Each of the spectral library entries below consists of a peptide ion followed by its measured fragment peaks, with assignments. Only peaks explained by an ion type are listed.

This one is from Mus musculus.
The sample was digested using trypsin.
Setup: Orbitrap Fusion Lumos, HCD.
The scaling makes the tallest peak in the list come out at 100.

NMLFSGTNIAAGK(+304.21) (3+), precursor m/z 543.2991
104.053 2 immonium M; 115.087 5 internal AA-CO; 120.081 6 immonium F; 143.082 4 internal AA; 198.088 2 internal TN-H2O; 200.140 4 internal NI-CO
216.098 3 internal TN; 218.096 31 a2; 226.164 2 y1^2; 228.134 3 internal NI; 229.064 4 b2-NH3; 235.108 2 internal FS
246.091 31 b2; 254.675 2 y2^2; 273.119 3 internal GTN; 290.193 2 y3^2; 305.215 6 cleaved tag; 331.180 3 a3
341.164 2 b3-H2O; 359.175 37 b3; 360.152 4 internal SGTN; 386.204 2 internal GTNI; 451.320 25 y1; 506.243 8 b4
508.342 100 y2; 579.379 82 y3; 593.275 3 b5; 650.417 49 y4; 733.330 6 b7-H2O; 751.345 4 b7
763.502 4 y5; 847.378 8 b8-H2O; 865.388 8 b8; 978.475 2 b9
Assignment confidence: 99%

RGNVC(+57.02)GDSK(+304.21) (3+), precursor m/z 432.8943
112.087 2 immonium R-NH3; 145.061 2 internal GD-CO; 173.056 4 internal GD; 175.072 4 internal DS-CO; 190.065 2 internal C(+57.02)G-CO; 197.104 6 b2-NH3
203.067 3 internal DS; 214.131 5 b2; 218.060 5 internal C(+57.02)G; 260.675 3 y2-H2O^2; 269.680 4 y2^2; 300.179 15 a3
305.215 16 cleaved tag; 311.147 8 b3-NH3; 328.173 100 b3; 333.087 8 internal C(+57.02)GD; 399.247 99 a4; 410.215 3 b4-NH3
427.242 58 b4; 451.321 56 y1; 520.343 3 y2-H2O; 538.353 37 y2; 559.279 12 a5; 587.273 9 b5
616.300 10 a6; 635.371 4 y3-H2O; 644.295 9 b6; 653.381 7 y3; 692.393 8 y4-H2O; 710.405 12 y4
742.296 3 b7-NH3; 759.323 14 b7
Assignment confidence: 99%

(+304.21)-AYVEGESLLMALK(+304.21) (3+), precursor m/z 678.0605
102.055 10 immonium E; 136.076 8 immonium Y; 187.071 13 internal EG; 245.131 5 internal LM; 305.215 12 cleaved tag; 376.253 7 b1
451.320 100 y1; 539.316 17 b2; 564.404 58 y2; 617.433 5 y3-H2O; 635.441 39 y3; 638.384 45 b3
766.482 29 y4; 767.424 53 b4; 824.447 21 b5; 953.492 14 b6; 1022.510 61 b7-H2O; 1040.527 27 b7
1135.595 7 b8-H2O; 1153.602 14 b8
Assignment confidence: 99%